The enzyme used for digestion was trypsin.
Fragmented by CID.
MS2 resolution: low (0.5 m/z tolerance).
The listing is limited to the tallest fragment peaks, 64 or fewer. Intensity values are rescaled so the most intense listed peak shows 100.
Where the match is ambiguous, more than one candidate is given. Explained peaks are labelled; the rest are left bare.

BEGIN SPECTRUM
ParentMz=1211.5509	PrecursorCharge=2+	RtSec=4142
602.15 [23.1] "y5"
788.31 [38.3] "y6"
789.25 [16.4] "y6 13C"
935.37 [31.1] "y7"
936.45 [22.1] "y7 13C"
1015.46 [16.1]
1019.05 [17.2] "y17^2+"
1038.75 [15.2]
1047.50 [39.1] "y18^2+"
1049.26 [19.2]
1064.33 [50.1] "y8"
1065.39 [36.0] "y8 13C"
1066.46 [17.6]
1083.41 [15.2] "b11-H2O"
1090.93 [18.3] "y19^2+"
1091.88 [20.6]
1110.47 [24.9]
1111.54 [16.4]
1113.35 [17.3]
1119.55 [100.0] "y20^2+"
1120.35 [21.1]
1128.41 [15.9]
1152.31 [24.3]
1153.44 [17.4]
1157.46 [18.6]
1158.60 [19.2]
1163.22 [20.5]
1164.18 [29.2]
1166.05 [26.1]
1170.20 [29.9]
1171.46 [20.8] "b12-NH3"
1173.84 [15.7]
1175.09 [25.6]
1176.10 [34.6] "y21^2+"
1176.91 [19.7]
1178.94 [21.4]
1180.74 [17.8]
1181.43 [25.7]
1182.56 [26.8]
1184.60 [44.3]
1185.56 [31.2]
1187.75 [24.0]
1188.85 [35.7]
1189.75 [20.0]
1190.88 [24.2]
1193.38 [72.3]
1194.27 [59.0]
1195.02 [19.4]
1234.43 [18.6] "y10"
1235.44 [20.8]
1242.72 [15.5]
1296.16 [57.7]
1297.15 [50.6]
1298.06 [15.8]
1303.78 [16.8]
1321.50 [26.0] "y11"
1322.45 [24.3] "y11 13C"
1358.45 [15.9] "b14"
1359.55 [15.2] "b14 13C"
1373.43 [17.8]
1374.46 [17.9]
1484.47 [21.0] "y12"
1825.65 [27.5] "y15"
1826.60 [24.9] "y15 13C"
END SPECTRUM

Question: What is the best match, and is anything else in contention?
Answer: AIGSGPNPEDYSGIEFWSNPER
Certainty: 0.99
Could also be: none found

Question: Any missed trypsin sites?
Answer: No missed cleavages.

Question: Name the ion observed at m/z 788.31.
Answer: At m/z 788.31: y6, corresponding to the last 6 residues (WSNPER), charge 1+.

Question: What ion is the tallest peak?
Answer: m/z 1119.55 is due to y20^2+, that is, the last 20 residues (GSGPNPEDYSGIEFWSNPER), charge 2+.